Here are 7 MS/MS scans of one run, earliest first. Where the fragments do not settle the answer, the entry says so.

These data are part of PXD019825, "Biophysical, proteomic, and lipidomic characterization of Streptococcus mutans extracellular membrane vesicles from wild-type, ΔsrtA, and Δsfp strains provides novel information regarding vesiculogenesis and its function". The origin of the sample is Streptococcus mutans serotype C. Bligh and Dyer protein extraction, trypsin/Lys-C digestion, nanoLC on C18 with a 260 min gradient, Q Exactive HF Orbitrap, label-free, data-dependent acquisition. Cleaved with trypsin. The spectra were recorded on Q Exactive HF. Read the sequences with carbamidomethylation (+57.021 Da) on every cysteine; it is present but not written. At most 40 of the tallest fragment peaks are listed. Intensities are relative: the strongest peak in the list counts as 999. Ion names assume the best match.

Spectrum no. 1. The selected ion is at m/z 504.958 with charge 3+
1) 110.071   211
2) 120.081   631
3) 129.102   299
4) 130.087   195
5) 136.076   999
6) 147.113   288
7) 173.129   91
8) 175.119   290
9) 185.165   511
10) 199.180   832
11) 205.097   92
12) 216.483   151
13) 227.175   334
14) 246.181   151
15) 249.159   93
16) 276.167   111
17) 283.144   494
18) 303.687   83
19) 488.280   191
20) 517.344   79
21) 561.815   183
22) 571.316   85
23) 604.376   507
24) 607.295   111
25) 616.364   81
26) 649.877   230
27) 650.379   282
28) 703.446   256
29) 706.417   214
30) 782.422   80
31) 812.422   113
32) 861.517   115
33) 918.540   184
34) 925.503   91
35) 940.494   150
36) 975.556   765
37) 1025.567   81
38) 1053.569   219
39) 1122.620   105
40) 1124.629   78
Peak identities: no assignments
Proposed peptide: not identified

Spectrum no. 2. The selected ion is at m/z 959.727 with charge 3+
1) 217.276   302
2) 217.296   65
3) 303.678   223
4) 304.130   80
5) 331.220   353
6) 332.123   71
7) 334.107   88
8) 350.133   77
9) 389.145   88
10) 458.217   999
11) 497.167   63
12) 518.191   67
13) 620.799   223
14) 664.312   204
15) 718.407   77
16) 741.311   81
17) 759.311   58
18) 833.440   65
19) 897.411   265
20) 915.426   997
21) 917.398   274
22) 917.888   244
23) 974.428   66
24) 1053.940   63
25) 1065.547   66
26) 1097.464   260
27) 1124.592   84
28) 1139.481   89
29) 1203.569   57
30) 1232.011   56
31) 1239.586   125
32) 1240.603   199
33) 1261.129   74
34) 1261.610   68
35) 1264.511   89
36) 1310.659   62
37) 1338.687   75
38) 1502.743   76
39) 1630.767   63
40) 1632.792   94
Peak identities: no assignments
Proposed peptide: not identified

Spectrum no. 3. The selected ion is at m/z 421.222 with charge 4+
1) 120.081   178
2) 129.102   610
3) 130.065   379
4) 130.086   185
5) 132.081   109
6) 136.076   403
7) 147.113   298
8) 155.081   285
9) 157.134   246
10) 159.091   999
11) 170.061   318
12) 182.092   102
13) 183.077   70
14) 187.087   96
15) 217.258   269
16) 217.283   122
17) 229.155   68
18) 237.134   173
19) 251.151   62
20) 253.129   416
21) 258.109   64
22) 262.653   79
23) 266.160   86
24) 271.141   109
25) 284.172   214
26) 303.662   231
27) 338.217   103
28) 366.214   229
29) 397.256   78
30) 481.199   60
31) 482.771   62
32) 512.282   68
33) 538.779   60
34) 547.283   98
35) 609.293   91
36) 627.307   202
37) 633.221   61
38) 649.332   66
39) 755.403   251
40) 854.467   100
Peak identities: no assignments
Proposed peptide: unidentified
Part of the spectrum fits: QAALWEQVKDDLHK (4+, m/z 420.97): y1 147.113, b3 271.141, y2 284.172, y3 397.256, y4 512.282, y5 627.307, y6 755.403

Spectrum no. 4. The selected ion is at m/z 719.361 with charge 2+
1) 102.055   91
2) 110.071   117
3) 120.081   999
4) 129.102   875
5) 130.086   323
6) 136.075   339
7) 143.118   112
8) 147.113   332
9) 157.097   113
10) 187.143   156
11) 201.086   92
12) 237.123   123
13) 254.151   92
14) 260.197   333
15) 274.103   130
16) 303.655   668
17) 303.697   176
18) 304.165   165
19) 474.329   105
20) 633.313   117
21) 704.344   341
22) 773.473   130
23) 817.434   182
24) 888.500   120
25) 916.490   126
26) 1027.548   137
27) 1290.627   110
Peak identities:
147.113 y1
260.197 y2
633.313 y5
704.344 y6
817.434 y7
916.490 y8
129.102 y1-H2O
130.086 y1-NH3
201.086 internal AE
274.103 internal TDG
304.165 internal GFV
102.055 Imm-E
120.081 Imm-F
Proposed peptide: TTDGFVLAEEDLK
ID confidence: 98%
Modified residues: none

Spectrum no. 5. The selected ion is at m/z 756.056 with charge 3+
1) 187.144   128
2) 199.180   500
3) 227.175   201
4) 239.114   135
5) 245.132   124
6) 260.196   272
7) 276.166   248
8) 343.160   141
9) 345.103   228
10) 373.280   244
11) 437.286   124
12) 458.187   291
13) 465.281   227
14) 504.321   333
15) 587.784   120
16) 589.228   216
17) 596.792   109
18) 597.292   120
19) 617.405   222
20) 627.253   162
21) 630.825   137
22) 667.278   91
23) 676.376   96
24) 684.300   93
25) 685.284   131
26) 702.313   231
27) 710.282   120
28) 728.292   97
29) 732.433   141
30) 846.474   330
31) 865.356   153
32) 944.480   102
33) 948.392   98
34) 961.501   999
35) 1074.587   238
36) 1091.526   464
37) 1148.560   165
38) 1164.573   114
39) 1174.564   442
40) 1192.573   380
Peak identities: no assignments
Proposed peptide: unknown

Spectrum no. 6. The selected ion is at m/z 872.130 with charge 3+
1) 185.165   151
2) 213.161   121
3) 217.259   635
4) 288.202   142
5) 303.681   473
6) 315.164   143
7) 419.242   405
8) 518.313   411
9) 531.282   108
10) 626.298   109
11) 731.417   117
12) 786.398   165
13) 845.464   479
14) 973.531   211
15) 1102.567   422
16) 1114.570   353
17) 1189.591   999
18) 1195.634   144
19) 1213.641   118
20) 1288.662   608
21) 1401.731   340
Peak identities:
288.202 y2
419.242 y3
518.313 y4
731.417 y6
845.464 y7
973.531 y8
1102.567 y9
1189.591 y10
1288.662 y11
1401.731 y12
786.398 b8
1114.570 b11
1213.641 b12
1195.634 b12-H2O
185.165 internal VI-CO
213.161 internal VI
315.164 internal NLS
Proposed peptide: LSGSDVINLSQVIVSEQNNVVMIR
ID confidence: 99%
Modified residues: none

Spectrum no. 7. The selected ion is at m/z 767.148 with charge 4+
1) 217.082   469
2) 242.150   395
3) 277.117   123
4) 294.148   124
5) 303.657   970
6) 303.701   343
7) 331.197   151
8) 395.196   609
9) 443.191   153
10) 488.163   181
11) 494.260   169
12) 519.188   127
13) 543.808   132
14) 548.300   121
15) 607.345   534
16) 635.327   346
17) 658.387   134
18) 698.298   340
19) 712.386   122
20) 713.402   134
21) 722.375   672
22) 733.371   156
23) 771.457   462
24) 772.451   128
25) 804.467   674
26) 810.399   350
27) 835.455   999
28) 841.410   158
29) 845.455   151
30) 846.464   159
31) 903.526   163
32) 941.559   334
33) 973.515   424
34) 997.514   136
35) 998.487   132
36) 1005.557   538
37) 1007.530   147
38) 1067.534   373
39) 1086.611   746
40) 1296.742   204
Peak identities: no assignments
Proposed peptide: unknown